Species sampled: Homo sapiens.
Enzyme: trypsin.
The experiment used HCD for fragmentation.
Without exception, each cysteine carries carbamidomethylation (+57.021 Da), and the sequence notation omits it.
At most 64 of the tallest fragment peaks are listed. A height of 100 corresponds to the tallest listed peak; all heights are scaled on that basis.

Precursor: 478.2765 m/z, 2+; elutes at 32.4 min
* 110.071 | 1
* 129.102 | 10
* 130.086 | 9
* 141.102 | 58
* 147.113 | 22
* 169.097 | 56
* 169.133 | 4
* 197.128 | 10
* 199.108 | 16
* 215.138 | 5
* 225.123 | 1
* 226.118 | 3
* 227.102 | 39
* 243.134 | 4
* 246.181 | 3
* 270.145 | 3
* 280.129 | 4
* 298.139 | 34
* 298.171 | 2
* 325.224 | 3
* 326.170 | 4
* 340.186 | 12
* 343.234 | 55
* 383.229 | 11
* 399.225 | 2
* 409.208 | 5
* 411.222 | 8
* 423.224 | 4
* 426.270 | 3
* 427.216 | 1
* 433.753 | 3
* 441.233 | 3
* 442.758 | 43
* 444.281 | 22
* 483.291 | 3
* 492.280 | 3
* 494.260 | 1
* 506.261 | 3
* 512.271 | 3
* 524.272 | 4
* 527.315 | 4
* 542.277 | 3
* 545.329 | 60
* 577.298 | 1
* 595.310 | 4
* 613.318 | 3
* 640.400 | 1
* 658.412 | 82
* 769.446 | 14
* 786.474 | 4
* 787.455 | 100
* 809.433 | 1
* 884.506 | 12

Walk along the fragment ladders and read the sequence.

Charge 2+ and m/z 478.2765 put the neutral mass of the precursor at 954.538 Da.

y ions, from the C-terminus, starting at water plus a proton (19.018):
y1 147.113: +128.095 = K
y2 246.181: +99.068 = V
y3 343.234: +97.053 = P
y4 444.281: +101.047 = T
y5 545.329: +101.048 = T
y6 658.412: +113.083 = L/I
y7 787.455: +129.043 = a mass that would fit E
y8 884.506: +97.051 = P
Between the last y ion and the whole peptide (MH+): 71.04 = A

b ions read from the N-terminal end; the starting point is a proton (1.007):
b2 169.097: +168.090 = a mass that would fit A + P
b3 298.139: +129.042 = a mass that would fit E
b4 411.222: +113.083 = L/I
b5 512.271: +101.049 = T
b6 613.318: +101.047 = T
b8 809.433: +196.115 = a mass that would fit P + V
Gap between the last b ion and the whole peptide (MH+, less water): 128.10 = K

What the steps support is AP(129.042 Da)LTTPVK; they leave the rest open. Read L as L or I.

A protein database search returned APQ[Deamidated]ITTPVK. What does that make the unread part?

129.042 = Q[Deamidated] (calculated 129.043)
Peptide mass: 954.539 Da (calculated).

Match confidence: 99%
Marked peaks: y7 (787.455); y6 (658.412); y5 (545.329); a2 (141.102); b2 (169.097); y3 (343.234); y8++ (442.758); internal PQ[Deamidated] (227.102); b3 (298.139); y4 (444.281); y1 (147.113); internal TP (199.108); y7-H2O (769.446); y8 (884.506); internal PQ[Deamidated]I (340.186); a4 (383.229); y1-H2O (129.102); internal PV (197.128); y1-NH3 (130.086); b4 (411.222); internal IT (215.138); b6-H2O (595.310); y5-H2O (527.315); internal PV-CO (169.133); b3-H2O (280.129); internal Q[Deamidated]I (243.134); y4-H2O (426.270); b5 (512.271); b6 (613.318); y3-H2O (325.224); a3 (270.145); y2 (246.181); internal PQ[Deamidated]IT (441.233); y8-H2O++ (433.753); internal TTPV (399.225); b8 (809.433); y6-H2O (640.400); b5-H2O (494.260)